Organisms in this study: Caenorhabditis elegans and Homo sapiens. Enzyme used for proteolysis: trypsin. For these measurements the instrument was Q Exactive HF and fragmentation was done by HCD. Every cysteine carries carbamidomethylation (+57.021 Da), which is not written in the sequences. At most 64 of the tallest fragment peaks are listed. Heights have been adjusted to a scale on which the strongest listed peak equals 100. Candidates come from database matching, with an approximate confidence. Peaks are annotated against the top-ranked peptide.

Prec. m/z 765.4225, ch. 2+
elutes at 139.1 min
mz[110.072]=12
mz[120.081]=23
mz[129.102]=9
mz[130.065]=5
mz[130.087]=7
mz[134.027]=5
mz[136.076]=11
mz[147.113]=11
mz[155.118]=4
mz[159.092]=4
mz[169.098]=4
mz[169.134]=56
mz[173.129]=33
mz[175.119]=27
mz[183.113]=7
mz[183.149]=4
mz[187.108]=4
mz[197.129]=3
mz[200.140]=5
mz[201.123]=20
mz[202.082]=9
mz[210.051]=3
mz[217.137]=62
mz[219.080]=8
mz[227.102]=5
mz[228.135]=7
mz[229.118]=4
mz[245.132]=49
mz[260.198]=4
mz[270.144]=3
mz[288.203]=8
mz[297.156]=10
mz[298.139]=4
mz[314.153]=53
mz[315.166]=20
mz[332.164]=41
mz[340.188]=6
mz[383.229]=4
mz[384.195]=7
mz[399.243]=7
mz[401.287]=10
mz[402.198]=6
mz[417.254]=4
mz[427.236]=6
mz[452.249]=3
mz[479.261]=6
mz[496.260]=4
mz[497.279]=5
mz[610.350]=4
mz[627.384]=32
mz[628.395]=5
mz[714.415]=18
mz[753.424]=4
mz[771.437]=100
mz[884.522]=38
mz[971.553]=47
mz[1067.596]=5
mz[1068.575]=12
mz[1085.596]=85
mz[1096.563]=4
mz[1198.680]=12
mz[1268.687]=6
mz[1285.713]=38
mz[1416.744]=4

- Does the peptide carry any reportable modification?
  No modifications to list.

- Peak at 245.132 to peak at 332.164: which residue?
  Gap of 87.032 observed, consistent with residue mass 87.032 for serine (S).

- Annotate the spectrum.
  y1 = 175.12 | y2 = 288.20 | y3 = 401.29 | y5 = 627.38 | y6 = 714.42 | y7 = 771.44 | y8 = 884.52 | y9 = 971.55 | y10 = 1085.60 | y11 = 1198.68 | y12 = 1285.71 | y13 = 1416.74 | b2 = 245.13 | b3 = 332.16 | y5-NH3 = 610.35 | y7-H2O = 753.42 | y10-NH3 = 1068.58 | y12-NH3 = 1268.69 | b3-H2O = 314.15 | b4-H2O = 427.24 | a2 = 217.14 | int(SI-CO) = 173.13 | int(SI-H2O) = 183.11 | int(IN-CO) = 200.14 | int(SI) = 201.12 | int(NS) = 202.08 | int(MS) = 219.08 | int(PE) = 227.10 | int(IN) = 228.14 | int(SIN-H2O) = 297.16 | int(SIN) = 315.17 | int(PEI) = 340.19 | int(SINS) = 402.20

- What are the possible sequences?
  - LMSINSLGSPEILR, probability 99%

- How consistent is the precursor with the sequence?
  The calculated value is m/z 765.4214, and the resulting error is +1.4 ppm.

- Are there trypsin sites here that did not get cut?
  Zero.

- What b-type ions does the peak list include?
  b2 and b3.

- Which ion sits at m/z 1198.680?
  The peak at m/z 1198.680 is assigned to y11, which represents the last 11 residues (INSLGSPEILR), charge 1+.